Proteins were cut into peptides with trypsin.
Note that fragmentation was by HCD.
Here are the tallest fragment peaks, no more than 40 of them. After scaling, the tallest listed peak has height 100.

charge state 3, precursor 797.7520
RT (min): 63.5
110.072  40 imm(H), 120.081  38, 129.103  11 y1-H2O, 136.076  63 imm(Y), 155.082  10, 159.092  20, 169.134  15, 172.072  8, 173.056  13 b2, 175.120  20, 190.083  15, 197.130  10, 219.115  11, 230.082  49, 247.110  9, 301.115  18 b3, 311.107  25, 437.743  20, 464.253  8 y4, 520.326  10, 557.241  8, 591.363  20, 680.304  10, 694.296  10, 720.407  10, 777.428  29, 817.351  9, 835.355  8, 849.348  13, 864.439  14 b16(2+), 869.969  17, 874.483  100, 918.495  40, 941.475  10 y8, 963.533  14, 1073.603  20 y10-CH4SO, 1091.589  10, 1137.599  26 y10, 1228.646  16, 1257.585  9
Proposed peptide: DGQASLLLYHGVPVYNSLGM[Oxidation]LK (0.90)
Backbone bonds with an ion: 6 of 21; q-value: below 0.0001; Neutral mass: 2390.234 Da; Residues the ladder does not order: D1-G2, A4-V12, P13-V14, Y15-N16, S17-L18, G19-K22